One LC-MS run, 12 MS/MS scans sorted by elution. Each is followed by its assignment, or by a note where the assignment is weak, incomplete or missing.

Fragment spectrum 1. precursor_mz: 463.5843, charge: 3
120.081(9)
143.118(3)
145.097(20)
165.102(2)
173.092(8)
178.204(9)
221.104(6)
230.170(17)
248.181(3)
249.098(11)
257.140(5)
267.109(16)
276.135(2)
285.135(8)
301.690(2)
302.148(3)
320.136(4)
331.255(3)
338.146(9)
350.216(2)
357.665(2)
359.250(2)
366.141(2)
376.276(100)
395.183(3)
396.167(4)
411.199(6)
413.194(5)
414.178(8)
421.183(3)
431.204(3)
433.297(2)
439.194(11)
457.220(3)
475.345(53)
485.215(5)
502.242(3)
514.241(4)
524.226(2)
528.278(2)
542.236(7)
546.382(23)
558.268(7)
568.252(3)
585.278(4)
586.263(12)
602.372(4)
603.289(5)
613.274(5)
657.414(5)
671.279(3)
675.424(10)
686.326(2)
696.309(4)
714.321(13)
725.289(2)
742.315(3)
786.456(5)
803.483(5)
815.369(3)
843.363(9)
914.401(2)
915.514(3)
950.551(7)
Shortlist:
* TAEHFQEAVK[+229.1629] [very high, 99%]
Assignments: y1 = 376.276; y2 = 475.345; y3 = 546.382; a2 = 145.097; whole tag = 230.170; int. EH = 267.109; b6 = 714.321; b5 = 586.263; b4 = 439.194; int. EH-H2O = 249.098; y4 = 675.424; int. AEH = 338.146; imm(F) = 120.081; b7 = 843.363; int. HF = 285.135; int. EHF = 414.178; b2 = 173.092; a5 = 558.268; y6 = 950.551; int. EHFQ = 542.236; a4 = 411.199; y4-H2O = 657.414; y5-NH3 = 786.456; int. HFQ = 413.194; int. AEHF = 485.215; int. HF-CO = 257.140; y5 = 803.483; int. AEH-H2O = 320.136; int. EHF-H2O = 396.167; b6-H2O = 696.309; b4-H2O = 421.183; b5-H2O = 568.252; a7 = 815.369; int. FQ = 276.135; y1-NH3 = 359.250; b8 = 914.401; a6 = 686.326; b6(2+) = 357.665

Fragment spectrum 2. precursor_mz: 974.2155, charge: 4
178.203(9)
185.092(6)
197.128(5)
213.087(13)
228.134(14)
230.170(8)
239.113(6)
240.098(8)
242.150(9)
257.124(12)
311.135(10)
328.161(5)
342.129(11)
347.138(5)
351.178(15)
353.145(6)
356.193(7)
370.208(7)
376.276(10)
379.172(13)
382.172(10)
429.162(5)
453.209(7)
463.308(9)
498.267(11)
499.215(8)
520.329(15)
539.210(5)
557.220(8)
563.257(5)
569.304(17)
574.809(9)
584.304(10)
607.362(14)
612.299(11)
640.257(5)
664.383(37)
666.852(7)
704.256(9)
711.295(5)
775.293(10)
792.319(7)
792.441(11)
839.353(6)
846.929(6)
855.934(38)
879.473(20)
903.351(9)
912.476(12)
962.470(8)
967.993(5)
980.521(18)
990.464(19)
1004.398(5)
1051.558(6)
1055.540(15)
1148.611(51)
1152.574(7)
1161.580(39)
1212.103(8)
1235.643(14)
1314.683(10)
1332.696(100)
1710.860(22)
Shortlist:
* AAVQQAPDESQM[+15.9949]AQTPDGTQLPSGHPSPATSQGSGSK[+229.1629] [high, 95%]
Assignments: y12 = 1332.696; y10 = 1148.611; y22(2+) = 1161.580; y16(2+) = 855.934; y5 = 664.383; y16 = 1710.860; y7 = 879.473; y8 = 980.521; b6 = 569.304; y20(2+) = 1055.540; y3 = 520.329; y11 = 1235.643; y4 = 607.362; int. VQ = 228.134; int. PSGH = 379.172; int. PD = 213.087; y17(2+) = 912.476; int. QQ = 257.124; int. PDE = 342.129; int. PDGTQL = 612.299; b5 = 498.267; y6 = 792.441; y12-H2O = 1314.683; y1 = 376.276; b3 = 242.150; y2 = 463.308; int. PDESQM[+15.9949] = 704.256; y10(2+) = 574.809; whole tag = 230.170; int. PDGTQ = 499.215; int. PDESQ = 557.220; y23(2+) = 1212.103; y22-H2O(2+) = 1152.574; int. VQQ = 356.193; b4 = 370.208; y12(2+) = 666.852; int. PS = 185.092; y9 = 1051.558; y16-H2O(2+) = 846.929; int. PDES = 429.162; int. QM[+15.9949]A = 347.138; int. PSGHPS = 563.257; y18-NH3(2+) = 967.993; int. QQA = 328.161

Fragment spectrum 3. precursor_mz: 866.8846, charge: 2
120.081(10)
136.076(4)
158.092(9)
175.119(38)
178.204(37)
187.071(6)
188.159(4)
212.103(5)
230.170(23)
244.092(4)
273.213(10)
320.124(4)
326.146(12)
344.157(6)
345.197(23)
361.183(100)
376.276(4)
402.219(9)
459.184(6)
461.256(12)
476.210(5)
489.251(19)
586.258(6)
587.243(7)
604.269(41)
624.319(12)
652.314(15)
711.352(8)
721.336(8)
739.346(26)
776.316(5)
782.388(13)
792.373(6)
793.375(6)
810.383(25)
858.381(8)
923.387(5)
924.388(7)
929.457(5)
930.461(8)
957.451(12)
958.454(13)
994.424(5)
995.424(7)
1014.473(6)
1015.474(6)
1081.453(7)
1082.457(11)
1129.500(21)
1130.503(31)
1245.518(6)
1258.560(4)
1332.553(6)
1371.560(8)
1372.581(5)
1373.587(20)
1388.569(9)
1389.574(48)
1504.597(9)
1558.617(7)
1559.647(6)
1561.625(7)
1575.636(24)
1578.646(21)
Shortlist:
* [+229.1629]-DGSYSAFGDQN[+0.9840]GER [very high, 99%]
Assignments: y3 = 361.183; y5 = 604.269; y1 = 175.119; b5 = 739.346; b6 = 810.383; b1 = 345.197; whole tag = 230.170; b9 = 1129.500; b3 = 489.251; b4 = 652.314; a6 = 782.388; b7 isotope = 958.454; a4 = 624.319; a3 = 461.256; b7 = 957.451; imm(F) = 120.081; b2 = 402.219; y13 = 1388.569; y1-NH3 = 158.092; a5 = 711.352; b5-H2O = 721.336; y5-NH3 = 587.243; y10 = 1081.453; y5-H2O = 586.258; b8 isotope = 1015.474; b8 = 1014.473; int. GE = 187.071; y3-NH3 = 344.157; b6-H2O isotope = 793.375; y4-NH3 = 459.184; b6-H2O = 792.373; y7 = 776.316; y4 = 476.210; y8 = 923.387; a7 = 929.457; y9 = 994.424; b11 = 1372.581; int. DQ = 244.092; int. FGD = 320.124; imm(Y) = 136.076

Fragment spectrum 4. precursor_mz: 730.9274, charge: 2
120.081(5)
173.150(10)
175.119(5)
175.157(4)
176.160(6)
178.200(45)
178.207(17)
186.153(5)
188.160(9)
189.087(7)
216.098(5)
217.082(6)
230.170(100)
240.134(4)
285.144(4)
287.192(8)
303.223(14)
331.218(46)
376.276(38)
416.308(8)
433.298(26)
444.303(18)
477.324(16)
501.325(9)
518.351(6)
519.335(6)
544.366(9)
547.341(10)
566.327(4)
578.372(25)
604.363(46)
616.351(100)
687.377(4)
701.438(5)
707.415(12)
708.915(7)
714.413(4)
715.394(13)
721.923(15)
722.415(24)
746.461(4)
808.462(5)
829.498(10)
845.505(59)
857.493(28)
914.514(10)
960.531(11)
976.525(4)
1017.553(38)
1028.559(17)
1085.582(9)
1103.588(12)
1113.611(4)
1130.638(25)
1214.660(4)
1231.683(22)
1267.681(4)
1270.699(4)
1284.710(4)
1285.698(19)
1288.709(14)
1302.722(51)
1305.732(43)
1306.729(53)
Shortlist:
* [+229.1629]-TLGDLQGNGK[+229.1629] [very high, 99%]
Assignments: whole tag = 230.170; b4 = 616.351; y6 = 845.505; b1 = 331.218; y4 = 604.363; y1 = 376.276; y8 = 1017.553; b6 = 857.493; y2 = 433.298; y9 = 1130.638; p-NH3(2+) = 722.415; b2 = 444.303; b8 = 1028.559; p-H2O(2+) = 721.923; a1 = 303.223; y5-NH3 = 715.394; y7 = 960.531; b7 = 914.514; a6 = 829.498; y3 = 547.341; b9 = 1085.582; b3 = 501.325; a2 = 416.308; y9-NH3 = 1113.611

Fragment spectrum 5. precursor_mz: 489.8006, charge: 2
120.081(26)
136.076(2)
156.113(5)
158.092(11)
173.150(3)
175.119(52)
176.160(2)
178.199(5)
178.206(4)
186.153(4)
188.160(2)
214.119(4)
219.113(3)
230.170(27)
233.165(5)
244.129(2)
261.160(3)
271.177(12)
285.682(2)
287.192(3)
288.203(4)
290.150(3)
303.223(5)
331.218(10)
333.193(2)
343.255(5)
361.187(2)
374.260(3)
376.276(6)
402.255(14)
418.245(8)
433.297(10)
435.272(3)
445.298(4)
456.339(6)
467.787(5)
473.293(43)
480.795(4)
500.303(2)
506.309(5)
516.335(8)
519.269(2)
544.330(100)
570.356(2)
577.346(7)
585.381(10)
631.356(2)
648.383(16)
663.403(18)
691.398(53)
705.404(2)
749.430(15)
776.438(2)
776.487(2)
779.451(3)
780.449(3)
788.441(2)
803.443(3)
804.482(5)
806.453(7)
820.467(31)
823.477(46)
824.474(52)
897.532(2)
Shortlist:
* [+229.1629]-TAAAFLR [very high, 99%]
Assignments: b4 = 544.330; b5 = 691.398; y1 = 175.119; b3 = 473.293; whole tag = 230.170; imm(F) = 120.081; a5 = 663.403; y6 = 648.383; b2 = 402.255; y2-NH3 = 271.177; y1-NH3 = 158.092; b1 = 331.218; a4 = 516.335; y3-NH3 = 418.245; y5 = 577.346; int. FL-CO = 233.165; b6 = 804.482; y4 = 506.309; a1 = 303.223; p-H2O(2+) = 480.795; a3 = 445.298; int. AAA = 214.119; y2 = 288.203; int. AAF = 290.150; int. AF = 219.113; int. FL = 261.160; y3 = 435.272; a2 = 374.260; int. AAAF = 361.187; a6 = 776.487; y6-NH3 = 631.356

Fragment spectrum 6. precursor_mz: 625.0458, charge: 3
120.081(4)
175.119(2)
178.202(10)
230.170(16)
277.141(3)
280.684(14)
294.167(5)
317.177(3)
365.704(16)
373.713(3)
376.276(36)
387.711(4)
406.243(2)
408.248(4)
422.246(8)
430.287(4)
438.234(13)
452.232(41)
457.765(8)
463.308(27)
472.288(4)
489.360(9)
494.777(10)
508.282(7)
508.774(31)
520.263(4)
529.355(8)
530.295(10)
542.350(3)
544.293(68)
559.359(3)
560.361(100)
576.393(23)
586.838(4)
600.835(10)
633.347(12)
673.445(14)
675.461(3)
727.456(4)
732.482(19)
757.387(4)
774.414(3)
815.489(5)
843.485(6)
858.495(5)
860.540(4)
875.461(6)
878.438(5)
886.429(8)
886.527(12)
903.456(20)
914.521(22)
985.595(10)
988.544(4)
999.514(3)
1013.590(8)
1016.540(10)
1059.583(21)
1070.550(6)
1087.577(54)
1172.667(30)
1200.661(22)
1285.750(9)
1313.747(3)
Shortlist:
* HRPELPLAVQGVSLK[+229.1629] [very high, 99%]
Assignments: y1 = 376.276; y3 = 576.393; b8 = 914.521; y5 = 732.482; whole tag = 230.170; b6(2+) = 365.704; b5 = 633.347; a8 = 886.527; a9 = 985.595; y2 = 489.360; b7(2+) = 422.246; b9 = 1013.590; b8(2+) = 457.765; b7 = 843.485; a7 = 815.489; b2 = 294.167; y6 = 860.540; b4 = 520.263; y4 = 675.461; b5(2+) = 317.177; b2-NH3 = 277.141

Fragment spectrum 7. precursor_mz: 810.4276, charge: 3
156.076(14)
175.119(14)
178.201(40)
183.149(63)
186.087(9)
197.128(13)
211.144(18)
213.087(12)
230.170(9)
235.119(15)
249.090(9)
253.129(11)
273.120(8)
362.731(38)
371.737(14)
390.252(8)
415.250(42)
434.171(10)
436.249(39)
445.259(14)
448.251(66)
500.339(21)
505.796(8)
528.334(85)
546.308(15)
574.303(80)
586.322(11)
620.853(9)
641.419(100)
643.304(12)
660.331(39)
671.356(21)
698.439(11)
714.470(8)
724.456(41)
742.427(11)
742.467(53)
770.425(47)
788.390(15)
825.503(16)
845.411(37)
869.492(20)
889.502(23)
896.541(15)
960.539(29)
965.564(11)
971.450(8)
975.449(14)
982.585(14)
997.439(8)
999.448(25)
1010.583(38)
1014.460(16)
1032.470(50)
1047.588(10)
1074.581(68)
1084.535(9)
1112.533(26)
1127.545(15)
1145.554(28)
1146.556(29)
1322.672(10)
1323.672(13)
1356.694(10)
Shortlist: no reliable match

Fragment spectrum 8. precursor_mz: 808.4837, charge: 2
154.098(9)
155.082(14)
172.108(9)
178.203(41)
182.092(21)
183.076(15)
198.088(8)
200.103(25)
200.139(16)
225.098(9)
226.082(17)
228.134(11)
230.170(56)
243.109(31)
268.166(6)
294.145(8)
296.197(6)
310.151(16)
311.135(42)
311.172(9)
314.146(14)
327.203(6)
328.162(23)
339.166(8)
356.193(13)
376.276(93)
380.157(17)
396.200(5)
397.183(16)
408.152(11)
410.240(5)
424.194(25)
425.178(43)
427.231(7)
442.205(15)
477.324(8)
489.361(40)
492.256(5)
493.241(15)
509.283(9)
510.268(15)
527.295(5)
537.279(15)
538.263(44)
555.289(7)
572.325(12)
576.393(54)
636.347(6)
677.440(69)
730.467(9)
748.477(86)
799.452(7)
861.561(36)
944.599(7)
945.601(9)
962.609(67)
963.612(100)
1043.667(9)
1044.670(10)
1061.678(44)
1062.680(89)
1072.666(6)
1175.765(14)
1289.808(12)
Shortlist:
* QAQNIVTLATSIK[+229.1629] [very high, 99%]
Assignments: y1 = 376.276; y5 = 748.477; y4 = 677.440; y7 = 962.609; whole tag = 230.170; y3 = 576.393; b5-NH3 = 538.263; y8 = 1061.678; b4-NH3 = 425.178; b3-NH3 = 311.135; y2 = 489.361; y6 = 861.561; int. QN = 243.109; b2 = 200.103; b4-H2O = 424.194; b3 = 328.162; b2-H2O = 182.092; b3-H2O = 310.151; int. NI-CO = 200.139; b2-NH3 = 183.076; b4 = 442.205; b5-H2O = 537.279; int. AQN = 314.146; int. QNI = 356.193; int. NI = 228.134; y8-H2O isotope = 1044.670; y5-H2O = 730.467; y8-H2O = 1043.667; a2 = 172.108; int. AQNI = 427.231; b5 = 555.289; y7-H2O = 944.599; int. NIV = 327.203; b6-H2O = 636.347; a5 = 527.295

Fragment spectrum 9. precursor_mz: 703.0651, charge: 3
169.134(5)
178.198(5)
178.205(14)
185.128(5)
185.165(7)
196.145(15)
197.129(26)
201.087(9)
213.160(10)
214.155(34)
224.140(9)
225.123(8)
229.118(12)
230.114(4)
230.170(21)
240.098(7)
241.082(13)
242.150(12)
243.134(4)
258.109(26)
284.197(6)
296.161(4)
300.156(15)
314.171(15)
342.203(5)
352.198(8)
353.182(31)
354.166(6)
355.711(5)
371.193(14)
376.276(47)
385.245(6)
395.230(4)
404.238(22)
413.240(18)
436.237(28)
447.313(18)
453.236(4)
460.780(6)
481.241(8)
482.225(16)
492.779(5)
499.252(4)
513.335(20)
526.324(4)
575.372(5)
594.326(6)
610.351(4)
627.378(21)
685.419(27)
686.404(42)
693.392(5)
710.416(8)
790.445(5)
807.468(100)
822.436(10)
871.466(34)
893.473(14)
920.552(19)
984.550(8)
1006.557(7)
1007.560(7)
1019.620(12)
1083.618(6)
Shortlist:
* QIQELVEAIVLPM[+15.9949]NHK[+229.1629] [high, 95%]
Assignments: y5-CH4SO = 807.468; y1 = 376.276; y5 = 871.466; a2 = 214.155; b3-NH3 = 353.182; y5(2+) = 436.237; y5-CH4SO(2+) = 404.238; whole tag = 230.170; y3 = 627.378; y2 = 513.335; y6-CH4SO = 920.552; int. LVEA = 413.240; b4-NH3 = 482.225; int. EAI = 314.171; int. VEA = 300.156; b8-H2O = 893.473; int. IQE = 371.193; y7-CH4SO = 1019.620; b2 = 242.150; b7-H2O = 822.436; b2-H2O = 224.140; b2-NH3 = 225.123; b3-H2O = 352.198; y4-CH4SO = 710.416; y6 = 984.550; b4-H2O = 481.241; b9-H2O isotope = 1007.560; b9-H2O = 1006.557; b5-H2O = 594.326; y7 = 1083.618; int. AIV = 284.197; y6-CH4SO(2+) = 460.780; int. ELV = 342.203; b6-H2O = 693.392; y6(2+) = 492.779; int. EAI-H2O = 296.161; b4 = 499.252; y3-NH3 = 610.351

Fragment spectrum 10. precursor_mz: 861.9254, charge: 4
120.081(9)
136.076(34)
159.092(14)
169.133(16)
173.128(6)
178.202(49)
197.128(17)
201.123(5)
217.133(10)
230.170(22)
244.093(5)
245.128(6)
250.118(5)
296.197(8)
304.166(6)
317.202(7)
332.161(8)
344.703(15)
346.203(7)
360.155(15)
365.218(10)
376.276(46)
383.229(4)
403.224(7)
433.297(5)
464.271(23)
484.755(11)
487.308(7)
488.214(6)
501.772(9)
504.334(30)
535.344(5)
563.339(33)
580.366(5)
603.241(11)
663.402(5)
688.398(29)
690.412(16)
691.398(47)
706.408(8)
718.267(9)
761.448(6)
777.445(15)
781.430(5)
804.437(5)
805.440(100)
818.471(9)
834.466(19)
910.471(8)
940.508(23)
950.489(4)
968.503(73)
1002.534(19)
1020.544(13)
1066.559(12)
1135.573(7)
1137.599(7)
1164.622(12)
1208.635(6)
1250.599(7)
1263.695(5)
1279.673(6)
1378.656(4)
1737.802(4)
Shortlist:
* [+229.1629]-SFVQNYPVVSIEDPFDQDDWGAW[+15.9949]QK[+229.1629] [low, 55%]
* [+229.1629]-SFVQNYPVVSIEDPFDQDDW[+15.9949]GAWQK[+229.1629] [very low, 15%]
Too few site-determining ions to place the modification firmly.
Assignments (best match): b5 = 805.440; b6 = 968.503; b4 = 691.398; y1 = 376.276; imm(Y) = 136.076; b3 = 563.339; y2 = 504.334; y3-H2O = 688.398; b2 = 464.271; a6 = 940.508; whole tag = 230.170; y5 = 834.466; int. PV = 197.128; int. PV-CO = 169.133; y4 = 777.445; int. DPF = 360.155; imm(W) = 159.092; y6 = 1020.544; b8 = 1164.622; int. PFDQD = 603.241; int. PF-CO = 217.133; int. PFDQDD = 718.267; imm(F) = 120.081; y3 = 706.408; int. PVV = 296.197; y7 = 1135.573; b1 = 317.202; y2-NH3 = 487.308; y8 = 1250.599; int. SI-CO = 173.128; int. PFDQ = 488.214; int. PF = 245.128; a4 = 663.402; a3 = 535.344; int. DQ = 244.093; int. SI = 201.123; b9 = 1263.695; y9 = 1378.656; y12 = 1737.802; b6-H2O = 950.489; int. PVVS = 383.229

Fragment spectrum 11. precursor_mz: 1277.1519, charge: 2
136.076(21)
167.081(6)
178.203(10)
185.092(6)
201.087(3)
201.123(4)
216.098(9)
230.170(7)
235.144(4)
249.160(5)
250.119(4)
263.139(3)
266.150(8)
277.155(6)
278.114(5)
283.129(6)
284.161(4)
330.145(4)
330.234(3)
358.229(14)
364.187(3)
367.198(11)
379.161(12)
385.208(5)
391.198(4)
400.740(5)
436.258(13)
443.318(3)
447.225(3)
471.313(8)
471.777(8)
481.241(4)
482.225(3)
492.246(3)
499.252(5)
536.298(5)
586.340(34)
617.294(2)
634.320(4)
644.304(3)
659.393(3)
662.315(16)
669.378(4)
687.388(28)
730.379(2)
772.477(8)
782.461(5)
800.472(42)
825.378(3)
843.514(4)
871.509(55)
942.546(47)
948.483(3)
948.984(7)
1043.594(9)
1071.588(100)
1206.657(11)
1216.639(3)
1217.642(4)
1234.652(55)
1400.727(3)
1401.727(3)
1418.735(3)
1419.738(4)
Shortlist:
* [+229.1629]-QIDTLAAEYPSVTNYLYVTY [very high, 99%]
Assignments: b8 = 1071.588; b9 = 1234.652; b6 = 871.509; b7 = 942.546; b5 = 800.472; b3 = 586.340; b4 = 687.388; imm(Y) = 136.076; int. PSVTNY = 662.315; b1 = 358.229; int. TNY = 379.161; a9 = 1206.657; a8 = 1043.594; int. TN = 216.098; a5 = 772.477; int. PSV-H2O = 266.150; b2 = 471.313; whole tag = 230.170; int. PS-H2O = 167.081; y2 = 283.129; int. PS = 185.092; int. YL = 277.155; int. NY = 278.114; int. LAAE = 385.208; int. YL-CO = 249.160; b5-H2O = 782.461; int. PSVTN = 499.252; a6 = 843.514; int. NYL = 391.198; b9-H2O isotope = 1217.642; int. PSV = 284.161; int. YV-CO = 235.144; b4-H2O = 669.378; int. VT = 201.123; b11 isotope = 1419.738; int. NY-CO = 250.119; a1 = 330.234; b9-H2O = 1216.639; b11-H2O isotope = 1401.727; y3-H2O = 364.187; int. AE = 201.087; b11-H2O = 1400.727; b11 = 1418.735; a4 = 659.393; int. YV = 263.139; a2 = 443.318; int. TNYL = 492.246; int. YPSV = 447.225

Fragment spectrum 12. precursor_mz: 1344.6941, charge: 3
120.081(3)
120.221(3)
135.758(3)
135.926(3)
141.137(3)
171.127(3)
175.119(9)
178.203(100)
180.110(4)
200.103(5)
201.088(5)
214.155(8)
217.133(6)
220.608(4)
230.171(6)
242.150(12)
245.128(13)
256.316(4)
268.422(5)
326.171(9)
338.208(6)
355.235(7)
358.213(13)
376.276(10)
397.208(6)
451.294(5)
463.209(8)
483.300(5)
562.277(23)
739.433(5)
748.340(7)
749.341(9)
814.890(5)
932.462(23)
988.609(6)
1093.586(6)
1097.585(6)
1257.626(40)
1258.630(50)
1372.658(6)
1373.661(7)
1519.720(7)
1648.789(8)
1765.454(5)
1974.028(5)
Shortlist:
* QIILAEAEGSVPFLVSATSGTTVLGAFDPLDAIADVC[+57.0215]QR [high, 90%]
Assignments: y11 isotope = 1258.630; y11 = 1257.626; y4 = 562.277; y8 = 932.462; int. PFL = 358.213; b2 = 242.150; int. DPL = 326.171; y1 = 175.119; a2 = 214.155; y3 = 463.209; y12 isotope = 1373.661; b3 = 355.235; y13 = 1519.720; y6 = 748.340; int. PLDA = 397.208; b3-NH3 = 338.208; b11-H2O = 1093.586; y12 = 1372.658; b7 = 739.433; b4-NH3 = 451.294; imm(F) = 120.081

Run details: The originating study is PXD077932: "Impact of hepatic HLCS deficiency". Taxonomy: Mus musculus. The sample: run type: fraction series; material: liver; genotype: Hlcs floxed; time: 24 h fasted; tmt mix: eGFP-injected control and iCre-injected Hlcs liver knockout; fraction: 5. Proteins were cut into peptides with trypsin. Spectra were acquired by HCD fragmentation; the instrument was Orbitrap Fusion Lumos.